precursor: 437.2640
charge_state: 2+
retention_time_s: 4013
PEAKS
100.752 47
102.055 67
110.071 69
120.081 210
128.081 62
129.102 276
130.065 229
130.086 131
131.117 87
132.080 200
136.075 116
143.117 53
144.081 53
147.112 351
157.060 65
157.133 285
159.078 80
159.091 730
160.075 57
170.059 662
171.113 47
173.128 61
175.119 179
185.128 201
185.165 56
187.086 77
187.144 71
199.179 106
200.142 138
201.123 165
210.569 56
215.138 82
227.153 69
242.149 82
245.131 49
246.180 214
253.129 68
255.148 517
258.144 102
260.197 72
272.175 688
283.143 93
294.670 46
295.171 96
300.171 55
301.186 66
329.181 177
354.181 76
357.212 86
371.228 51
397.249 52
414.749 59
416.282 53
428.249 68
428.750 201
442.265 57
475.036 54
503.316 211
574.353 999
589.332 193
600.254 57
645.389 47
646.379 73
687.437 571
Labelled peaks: 147.112 = y1+, 246.180 = y2+, 416.282 = y4+, 503.316 = y5+, 574.353 = y6+, 687.437 = y7+, 300.171 = b2+, 129.102 = y1-H2O+, 130.086 = y1-NH3+, 272.175 = a2+, 428.750 = p-NH3++, 143.117 = GL-CO internal, 157.133 = LA-CO internal, 171.113 = GL internal, 185.128 = LA internal, 258.144 = SGL internal, 329.181 = LASG internal, 357.212 = SGLV internal, 159.091 = immonium W
First choice: WLASGLVK
Probability correct: 0.99
Chemical formula: C42H68N10O10
Calculated mass: 872.5120 Da
Precursor error: +1.7 ppm
Cleavages seen: 6 of 7
Order taken from the database: G5-L6

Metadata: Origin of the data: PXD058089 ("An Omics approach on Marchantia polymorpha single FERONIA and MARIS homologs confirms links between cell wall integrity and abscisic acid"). Sample species: Marchantia polymorpha. Sample details: run type: fraction series; material: thallus with rhizoids; pooled conditions: Tak-1, Tak-2, Mpfer-1, Mpmri-1; extract: strong cation exchange fractionation; fraction: SCX fraction 8. Protein cleavage by trypsin. Acquisition details: instrument Q Exactive Plus, fragmentation HCD.